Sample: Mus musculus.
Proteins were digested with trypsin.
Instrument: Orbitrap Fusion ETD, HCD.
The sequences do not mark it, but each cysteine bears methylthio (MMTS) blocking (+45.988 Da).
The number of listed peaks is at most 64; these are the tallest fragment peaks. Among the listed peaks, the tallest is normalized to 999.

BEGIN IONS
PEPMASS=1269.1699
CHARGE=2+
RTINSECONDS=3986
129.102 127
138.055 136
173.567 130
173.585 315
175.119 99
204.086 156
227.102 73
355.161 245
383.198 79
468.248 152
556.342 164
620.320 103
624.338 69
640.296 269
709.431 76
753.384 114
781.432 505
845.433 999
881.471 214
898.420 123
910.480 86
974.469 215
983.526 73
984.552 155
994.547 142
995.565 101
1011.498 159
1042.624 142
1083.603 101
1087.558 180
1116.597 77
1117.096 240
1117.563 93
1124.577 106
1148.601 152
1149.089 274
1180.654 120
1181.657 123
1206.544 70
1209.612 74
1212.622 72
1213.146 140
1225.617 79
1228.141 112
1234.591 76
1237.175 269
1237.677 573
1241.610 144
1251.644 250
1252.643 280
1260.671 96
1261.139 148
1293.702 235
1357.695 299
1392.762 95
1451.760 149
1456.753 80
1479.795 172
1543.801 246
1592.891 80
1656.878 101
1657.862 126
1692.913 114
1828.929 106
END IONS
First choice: LKPEQLGDISVGNVLEPGAGAVM(ox)AR, probability 0.99
Elemental formula: C109H185N31O36S
Monoisotopic mass: 2536.3319 Da
Error: -2.6 ppm
Explained intensity: 54%
Backbone bonds with an ion: 13 of 24
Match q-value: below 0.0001
Protein match: 3-ketoacyl-CoA thiolase A, peroxisomal (Acaa1a, Q921H8)
Observed mass: 2536.325 Da
Order not fixed by the main ion series: P3-L6, G7-D8, N13-V14, P17-A19, G20-A24
Peak annotations: y(1)+ at 175.119; internal PEQ at 355.161; internal PEQL at 468.248; y(6)+ at 620.320; internal PEQLGD at 640.296; b(6)+ at 709.431; y(9)-CH4SO+ at 781.432; y(9)+ at 845.433; b(8)+ at 881.471; y(10)-CH4SO+ at 910.480; y(10)+ at 974.469; b(9)+ at 994.547; y(11)+ at 1087.558; y(23)++ at 1148.601; b(11)+ at 1180.654; b(11)+ M+1 at 1181.657; y(24)++ at 1212.622; parent-CH4SO++ at 1237.175; b(12)+ at 1237.677; parent-NH3++ at 1260.671; y(14)+ at 1357.695; y(15)-CH4SO+ at 1392.762; y(15)+ at 1456.753; y(16)-CH4SO+ at 1479.795; y(16)+ at 1543.801; y(17)+ at 1656.878; b(16)+ at 1692.913; y(19)+ at 1828.929